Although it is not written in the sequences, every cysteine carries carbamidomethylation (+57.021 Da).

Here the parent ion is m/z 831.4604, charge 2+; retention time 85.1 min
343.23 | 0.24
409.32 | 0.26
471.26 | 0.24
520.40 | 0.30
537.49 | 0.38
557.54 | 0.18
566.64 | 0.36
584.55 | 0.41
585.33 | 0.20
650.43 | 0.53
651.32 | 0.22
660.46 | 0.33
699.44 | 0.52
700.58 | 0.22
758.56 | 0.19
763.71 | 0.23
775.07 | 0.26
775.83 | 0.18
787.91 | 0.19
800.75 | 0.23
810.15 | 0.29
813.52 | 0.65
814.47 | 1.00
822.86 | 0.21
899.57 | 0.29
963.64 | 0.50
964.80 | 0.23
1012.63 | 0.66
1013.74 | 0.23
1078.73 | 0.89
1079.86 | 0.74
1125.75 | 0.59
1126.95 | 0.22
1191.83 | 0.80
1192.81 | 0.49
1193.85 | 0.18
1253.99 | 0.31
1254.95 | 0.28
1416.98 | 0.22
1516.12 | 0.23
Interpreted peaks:
343.23: b4
409.32: y3
471.26: b5
520.40: y4-17
537.49: y4
584.55: b6
650.43: y5
651.32: y5 13C
660.46: y11^2+
699.44: b7
700.58: b7 13C
758.56: b14^2+
763.71: y6
775.07: y14^2+
822.86: parent-18^2+
899.57: b9
963.64: y8
964.80: y8 13C
1012.63: b10
1013.74: b10 13C
1078.73: y9
1079.86: y9 13C
1125.75: b11
1191.83: y10
1192.81: y10 13C
1416.98: b13
Top hit: IGGDKLDEAIIQYVK (prob. 0.99)
Chemical formula: C75H124N18O24; Theoretical neutral mass: 1660.9036 Da; Bond coverage: 11 of 14; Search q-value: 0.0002; From protein: Cell shape-determining protein MreB (mreB, A0A7Y4M679); Protein positions: 187-201; Organism: Myxococcus xanthus

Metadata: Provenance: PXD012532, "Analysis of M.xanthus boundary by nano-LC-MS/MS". Source species: Myxococcus xanthus DK 1622. Sample conditions: strain: DK1622; material: colony cells from interaction zone; medium: CTT agar (1.5%); pairing: wild type with wild type (non-boundary); genotype: wild type. Digestion: trypsin. Measured on LTQ Orbitrap Velos (CID). Fragments were measured at unit resolution, so match them within 0.5 m/z.